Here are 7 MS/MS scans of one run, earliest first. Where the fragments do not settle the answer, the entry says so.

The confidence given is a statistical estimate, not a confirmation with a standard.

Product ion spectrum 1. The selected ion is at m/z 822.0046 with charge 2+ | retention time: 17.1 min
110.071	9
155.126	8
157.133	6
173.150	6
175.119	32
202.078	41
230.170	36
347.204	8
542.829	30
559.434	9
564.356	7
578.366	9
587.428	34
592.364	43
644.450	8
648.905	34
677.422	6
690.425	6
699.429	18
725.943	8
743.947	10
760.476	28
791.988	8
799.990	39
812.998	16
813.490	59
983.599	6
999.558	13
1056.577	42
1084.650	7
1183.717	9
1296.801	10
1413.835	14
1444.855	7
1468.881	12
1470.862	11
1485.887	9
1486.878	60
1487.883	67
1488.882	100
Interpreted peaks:
y1 175.119
cleaved tag 230.170
y3 347.204
b6++ 542.829
a1 559.434
b1 587.428
b7++ 592.364
b2 644.450
b8++ 648.905
b9-H2O++ 690.425
b9++ 699.429
b10-H2O++ 725.943
precursor-H2O++ 812.998
precursor-NH3++ 813.490
b5 983.599
y9 999.558
y10 1056.577
b6 1084.650
b7 1183.717
b8 1296.801
b10 1468.881
Top candidate: [+229.1629]-K[+229.1629]GPQNTVITAR
Confidence: 99%
Alternatives: none in contention
Molecular formula: C66[13C]8H129N19[15N]2O20 | Backbone bonds with an ion: 8 of 10 | Precursor neutral mass: 1641.995 Da

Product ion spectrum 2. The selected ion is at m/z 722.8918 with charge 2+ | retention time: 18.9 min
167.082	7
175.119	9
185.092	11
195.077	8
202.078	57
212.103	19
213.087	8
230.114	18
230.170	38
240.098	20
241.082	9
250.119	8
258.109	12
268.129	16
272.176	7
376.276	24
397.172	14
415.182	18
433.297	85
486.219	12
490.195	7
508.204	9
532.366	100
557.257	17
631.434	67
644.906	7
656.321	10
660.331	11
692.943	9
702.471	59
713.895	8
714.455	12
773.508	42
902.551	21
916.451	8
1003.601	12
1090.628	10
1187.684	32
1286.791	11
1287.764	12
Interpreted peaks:
internal-PS-H2O 167.082
internal-PS 185.092
a2 230.114
cleaved tag 230.170
b2-H2O 240.098
b2-NH3 241.082
b2 258.109
y1 376.276
internal-EPST 415.182
y2 433.297
internal-PSTEA 486.219
y3 532.366
internal-PSTEAA 557.257
y4 631.434
y5 702.471
precursor-H2O++ 713.895
y6 773.508
y7 902.551
y8 1003.601
y9 1090.628
y10 1187.684
Top candidate: QEPSTEAAVVGK[+229.1629]
Confidence: 90%
Alternatives: none in contention
Molecular formula: C59[13C]4H106N15[15N]O22 | Backbone bonds with an ion: 10 of 11 | Precursor neutral mass: 1443.769 Da

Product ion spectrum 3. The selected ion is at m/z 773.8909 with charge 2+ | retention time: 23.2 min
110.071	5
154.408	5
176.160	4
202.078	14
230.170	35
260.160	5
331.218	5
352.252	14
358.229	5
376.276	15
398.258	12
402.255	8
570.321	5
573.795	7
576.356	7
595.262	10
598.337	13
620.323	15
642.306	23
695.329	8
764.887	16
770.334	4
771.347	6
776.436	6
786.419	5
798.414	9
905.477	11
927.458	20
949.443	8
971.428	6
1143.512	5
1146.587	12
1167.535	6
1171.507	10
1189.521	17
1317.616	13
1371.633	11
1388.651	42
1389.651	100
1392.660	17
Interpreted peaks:
cleaved tag 230.170
b2 358.229
y1 376.276
y3 598.337
b4 620.323
precursor-H2O++ 764.887
y5 798.414
y6 927.458
b7 949.443
a9 1143.512
b9 1171.507
Top candidate: [+229.1629]-GAFDEAEAEK[+229.1629] + a sodium ion in place of a proton (+21.982 Da) (site open)
Confidence: 90%
Alternatives: none in contention
Precursor neutral mass: 1545.767 Da

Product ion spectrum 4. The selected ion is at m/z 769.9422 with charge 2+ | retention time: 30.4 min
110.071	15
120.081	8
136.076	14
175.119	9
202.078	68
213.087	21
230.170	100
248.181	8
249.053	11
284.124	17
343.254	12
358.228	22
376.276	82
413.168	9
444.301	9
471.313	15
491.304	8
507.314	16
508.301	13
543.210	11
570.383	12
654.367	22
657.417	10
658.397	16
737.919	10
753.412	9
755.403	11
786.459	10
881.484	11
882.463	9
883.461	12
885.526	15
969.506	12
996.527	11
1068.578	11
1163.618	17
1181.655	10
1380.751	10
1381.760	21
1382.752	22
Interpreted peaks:
imm. Y 136.076
cleaved tag 230.170
b1 358.228
y1 376.276
b2 471.313
y2 491.304
b3 570.383
y3 654.367
b4 657.417
b6 885.526
y6 969.506
y7 1068.578
b8 1163.618
y8 1181.655
Top candidate: [+229.1629]-QIVSIDYDK[+229.1629]
Confidence: 99%
Alternatives: none in contention
Molecular formula: C64[13C]8H117N13[15N]2O21 | Backbone bonds with an ion: 7 of 8 | Precursor neutral mass: 1537.870 Da

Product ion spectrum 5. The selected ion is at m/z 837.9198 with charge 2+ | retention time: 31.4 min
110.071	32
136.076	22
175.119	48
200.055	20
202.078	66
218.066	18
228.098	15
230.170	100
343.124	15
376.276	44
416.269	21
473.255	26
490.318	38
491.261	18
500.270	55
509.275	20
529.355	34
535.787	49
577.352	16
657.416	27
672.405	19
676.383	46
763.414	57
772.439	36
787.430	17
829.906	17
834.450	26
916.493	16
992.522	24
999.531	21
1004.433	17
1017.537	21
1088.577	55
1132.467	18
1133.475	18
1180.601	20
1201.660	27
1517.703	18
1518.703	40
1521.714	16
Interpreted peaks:
y1 175.119
cleaved tag 230.170
b2 473.255
y6 672.405
y7 787.430
b7 1132.467
b7 M+1 1133.475
Top candidate: [+229.1629]-NEWNDDELAAIR
Confidence: 80%
Alternatives: none in contention
Precursor neutral mass: 1673.825 Da

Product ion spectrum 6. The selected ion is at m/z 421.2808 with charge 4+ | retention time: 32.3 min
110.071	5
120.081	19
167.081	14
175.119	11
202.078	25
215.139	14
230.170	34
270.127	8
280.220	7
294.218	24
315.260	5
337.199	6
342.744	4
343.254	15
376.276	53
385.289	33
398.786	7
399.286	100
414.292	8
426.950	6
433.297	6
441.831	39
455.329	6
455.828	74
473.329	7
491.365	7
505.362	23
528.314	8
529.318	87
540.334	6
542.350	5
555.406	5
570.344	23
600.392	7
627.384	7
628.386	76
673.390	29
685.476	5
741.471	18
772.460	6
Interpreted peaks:
cleaved tag 230.170
b1++ 294.218
y4++ 337.199
b2++ 342.744
y1 376.276
b3++ 399.286
b4++ 455.828
y2 473.329
b5++ 505.362
y3 542.350
y4 673.390
y5 772.460
Top candidate: [+229.1629]-K[+229.1629]PLIVMS[-18.0106]PK[+229.1629]
Confidence: 90%
Alternatives: none in contention
Molecular formula: C71[13C]12H143N14[15N]3O16S | Backbone bonds with an ion: 8 of 8 | Precursor neutral mass: 1681.094 Da

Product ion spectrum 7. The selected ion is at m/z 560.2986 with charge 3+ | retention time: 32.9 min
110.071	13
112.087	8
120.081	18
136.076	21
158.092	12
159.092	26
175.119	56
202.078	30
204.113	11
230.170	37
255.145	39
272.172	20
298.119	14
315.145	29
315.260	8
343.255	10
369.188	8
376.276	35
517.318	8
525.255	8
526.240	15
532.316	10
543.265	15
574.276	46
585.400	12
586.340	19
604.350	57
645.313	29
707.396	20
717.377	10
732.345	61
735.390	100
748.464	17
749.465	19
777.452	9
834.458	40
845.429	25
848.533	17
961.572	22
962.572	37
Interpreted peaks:
imm. R-NH3 112.087
y1-NH3 158.092
y1 175.119
cleaved tag 230.170
y2-NH3 255.145
y2 272.172
a1 315.260
b1 343.255
y3-NH3 369.188
b3 517.318
y5 574.276
b4-H2O 586.340
b4 604.350
y6 645.313
a5 707.396
b5-H2O 717.377
y7 732.345
b5 735.390
b6 834.458
y8 845.429
Top candidate: [+229.1629]-LSSSMVLSAGMNPR
Confidence: 99%
Alternatives: none in contention
Molecular formula: C67[13C]4H124N19[15N]O22S2 | Backbone bonds with an ion: 10 of 13 | Precursor neutral mass: 1677.874 Da

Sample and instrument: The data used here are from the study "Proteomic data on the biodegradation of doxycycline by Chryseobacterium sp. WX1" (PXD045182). The sample comes from Chryseobacterium sp. P567. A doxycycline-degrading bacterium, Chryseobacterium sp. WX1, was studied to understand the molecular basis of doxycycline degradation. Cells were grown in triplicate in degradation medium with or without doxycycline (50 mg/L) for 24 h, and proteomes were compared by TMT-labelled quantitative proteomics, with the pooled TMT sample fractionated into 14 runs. Conditions of this sample: strain: WX1; material: cells; time: 24 h; medium: doxycycline degradation medium. The protease here was trypsin. Run on Orbitrap Exploris 480, fragmented with HCD.